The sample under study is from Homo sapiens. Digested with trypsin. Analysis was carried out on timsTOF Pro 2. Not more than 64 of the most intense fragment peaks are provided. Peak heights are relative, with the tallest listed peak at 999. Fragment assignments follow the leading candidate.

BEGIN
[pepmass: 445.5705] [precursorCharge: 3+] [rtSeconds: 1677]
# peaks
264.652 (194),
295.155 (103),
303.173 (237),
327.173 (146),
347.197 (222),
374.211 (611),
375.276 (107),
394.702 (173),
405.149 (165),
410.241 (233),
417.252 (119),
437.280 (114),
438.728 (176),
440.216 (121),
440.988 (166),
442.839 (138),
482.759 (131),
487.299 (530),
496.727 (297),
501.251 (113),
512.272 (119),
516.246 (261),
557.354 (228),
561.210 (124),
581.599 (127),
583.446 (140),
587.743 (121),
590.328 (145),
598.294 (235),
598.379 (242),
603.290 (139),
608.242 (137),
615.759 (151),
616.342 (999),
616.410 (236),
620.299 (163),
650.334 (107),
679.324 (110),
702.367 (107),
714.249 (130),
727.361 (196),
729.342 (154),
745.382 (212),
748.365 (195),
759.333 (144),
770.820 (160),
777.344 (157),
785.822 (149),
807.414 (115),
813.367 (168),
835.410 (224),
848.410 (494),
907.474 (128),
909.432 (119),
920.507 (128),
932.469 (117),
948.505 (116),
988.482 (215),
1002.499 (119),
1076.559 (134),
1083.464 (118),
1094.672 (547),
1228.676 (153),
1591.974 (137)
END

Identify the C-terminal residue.
R = arginine.

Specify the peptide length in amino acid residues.
A total of 11 residues.

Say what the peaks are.
303.173 → y2
374.211 → y3
410.241 → b4-NH3
487.299 → y4
590.328 → b5
616.342 → y5
727.361 → y6-H2O
745.382 → y6
848.410 → b7

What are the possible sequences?
VKAQYEEIAQR
P(correct): 0.99